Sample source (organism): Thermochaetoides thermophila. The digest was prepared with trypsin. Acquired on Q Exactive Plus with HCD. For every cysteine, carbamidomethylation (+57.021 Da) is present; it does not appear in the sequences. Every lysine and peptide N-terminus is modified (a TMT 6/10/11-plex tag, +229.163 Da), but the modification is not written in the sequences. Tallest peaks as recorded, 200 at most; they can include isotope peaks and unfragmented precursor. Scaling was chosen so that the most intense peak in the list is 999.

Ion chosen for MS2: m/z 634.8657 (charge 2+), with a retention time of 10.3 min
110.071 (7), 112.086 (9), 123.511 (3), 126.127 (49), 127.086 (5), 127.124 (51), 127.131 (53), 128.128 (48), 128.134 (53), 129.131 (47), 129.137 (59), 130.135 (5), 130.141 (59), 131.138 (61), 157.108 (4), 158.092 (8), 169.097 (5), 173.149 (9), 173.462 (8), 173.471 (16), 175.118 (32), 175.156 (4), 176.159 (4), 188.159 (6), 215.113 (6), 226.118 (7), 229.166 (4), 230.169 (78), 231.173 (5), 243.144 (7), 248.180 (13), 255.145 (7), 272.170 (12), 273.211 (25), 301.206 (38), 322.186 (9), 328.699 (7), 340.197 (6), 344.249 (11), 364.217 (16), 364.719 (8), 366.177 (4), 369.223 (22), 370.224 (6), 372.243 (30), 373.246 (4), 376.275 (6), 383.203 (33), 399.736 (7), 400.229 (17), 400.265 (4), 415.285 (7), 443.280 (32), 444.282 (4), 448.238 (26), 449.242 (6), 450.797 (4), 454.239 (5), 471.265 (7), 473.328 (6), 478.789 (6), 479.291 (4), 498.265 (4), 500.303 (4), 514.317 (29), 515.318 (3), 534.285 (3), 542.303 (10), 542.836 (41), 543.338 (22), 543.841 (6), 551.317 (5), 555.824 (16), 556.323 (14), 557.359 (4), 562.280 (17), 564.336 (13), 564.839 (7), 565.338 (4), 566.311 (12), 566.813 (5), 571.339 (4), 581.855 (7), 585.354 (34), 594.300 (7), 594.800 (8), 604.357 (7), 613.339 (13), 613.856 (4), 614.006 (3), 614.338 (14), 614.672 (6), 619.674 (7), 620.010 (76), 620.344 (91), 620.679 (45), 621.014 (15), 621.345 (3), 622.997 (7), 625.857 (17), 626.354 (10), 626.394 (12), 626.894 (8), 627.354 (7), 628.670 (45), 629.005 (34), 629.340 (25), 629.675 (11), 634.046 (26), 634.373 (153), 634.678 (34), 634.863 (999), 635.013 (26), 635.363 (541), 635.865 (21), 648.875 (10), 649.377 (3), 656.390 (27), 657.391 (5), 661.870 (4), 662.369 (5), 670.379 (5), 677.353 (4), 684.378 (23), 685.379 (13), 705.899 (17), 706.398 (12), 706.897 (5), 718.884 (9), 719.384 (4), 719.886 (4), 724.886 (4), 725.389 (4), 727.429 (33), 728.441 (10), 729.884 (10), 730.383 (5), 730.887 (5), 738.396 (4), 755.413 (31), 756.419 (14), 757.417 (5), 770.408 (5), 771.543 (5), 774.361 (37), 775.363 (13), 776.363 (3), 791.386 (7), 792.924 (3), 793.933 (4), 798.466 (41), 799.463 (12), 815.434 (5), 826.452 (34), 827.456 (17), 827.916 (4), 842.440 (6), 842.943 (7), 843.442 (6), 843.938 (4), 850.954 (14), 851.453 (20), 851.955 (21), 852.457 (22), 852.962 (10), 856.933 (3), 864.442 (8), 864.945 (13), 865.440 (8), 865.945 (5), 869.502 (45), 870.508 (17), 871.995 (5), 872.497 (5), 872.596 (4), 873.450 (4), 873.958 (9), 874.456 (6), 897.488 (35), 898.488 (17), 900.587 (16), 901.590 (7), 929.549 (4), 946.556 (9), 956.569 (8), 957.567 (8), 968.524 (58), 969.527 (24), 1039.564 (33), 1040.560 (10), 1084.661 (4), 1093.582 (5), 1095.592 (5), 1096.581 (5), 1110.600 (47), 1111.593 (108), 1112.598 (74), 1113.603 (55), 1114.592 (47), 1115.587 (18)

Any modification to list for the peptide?
Nope.

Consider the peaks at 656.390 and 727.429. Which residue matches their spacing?
The separation is 71.039, consistent with alanine (A) at residue mass 71.037.

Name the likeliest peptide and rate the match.
AAAAAAAAAPAGR
Estimated confidence: 99%

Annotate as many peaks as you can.
112.086	Imm-R-17
126.127	reporter ion
127.124	reporter ion
127.131	reporter ion
128.128	reporter ion
128.134	reporter ion
129.131	reporter ion
129.137	reporter ion
130.135	reporter ion
130.141	reporter ion
131.138	reporter ion
157.108	y1-18
158.092	y1-17
175.118	y1
215.113	y2-17
226.118	PAG internal
230.169	cleaved tag
231.173	cleaved tag isotope
273.211	a1
301.206	b1
344.249	a2
372.243	b2
373.246	b2 isotope
383.203	y4-17
400.229	y4
415.285	a3
443.280	b3
444.282	b3 isotope
454.239	y5-17
471.265	y5
514.317	b4
515.318	b4 isotope
542.303	y6
557.359	a5
585.354	b5
613.339	y7
625.857	parent-18^2+
626.354	parent-18^2+ isotope
634.863	parent^2+
635.363	parent^2+ isotope
635.865	parent^2+ 2nd isotope
656.390	b6
657.391	b6 isotope
684.378	y8
685.379	y8 isotope
727.429	b7
755.413	y9
756.419	y9 isotope
757.417	y9 2nd isotope
798.466	b8
799.463	b8 isotope
826.452	y10
827.456	y10 isotope
869.502	b9
870.508	b9 isotope
897.488	y11
898.488	y11 isotope
968.524	y12
969.527	y12 isotope

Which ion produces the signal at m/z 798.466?
The ion b8 gives the peak at m/z 798.466; it corresponds to the first 8 residues (AAAAAAAA), charge 1+.

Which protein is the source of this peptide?
DASH complex subunit DUO1 (DUO1, G0SAN7, Chaetomium thermophilum), residues 166 to 178.

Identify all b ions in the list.
b1, b2, b3, b4, b5, b6, b7, b8 and b9.